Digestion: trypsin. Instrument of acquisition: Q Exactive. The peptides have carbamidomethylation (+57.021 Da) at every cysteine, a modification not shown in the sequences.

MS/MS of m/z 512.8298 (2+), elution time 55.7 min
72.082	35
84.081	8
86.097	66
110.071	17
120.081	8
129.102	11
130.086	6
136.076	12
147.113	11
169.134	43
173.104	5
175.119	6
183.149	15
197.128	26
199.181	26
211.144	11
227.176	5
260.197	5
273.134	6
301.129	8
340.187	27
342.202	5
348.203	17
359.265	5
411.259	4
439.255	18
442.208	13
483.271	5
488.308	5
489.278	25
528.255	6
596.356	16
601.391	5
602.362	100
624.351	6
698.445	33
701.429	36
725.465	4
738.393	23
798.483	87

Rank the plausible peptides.
LIPVLSLNR
Match confidence: 0.99

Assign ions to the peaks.
602.36 -> y5, 798.48 -> y7, 86.10 -> immonium L/I, 169.13 -> internal PV-CO, 701.43 -> y6, 72.08 -> immonium V, 199.18 -> a2, 197.13 -> internal PV, 489.28 -> y4, 183.15 -> internal IP-CO, 211.14 -> internal IP, 175.12 -> y1, 227.18 -> b2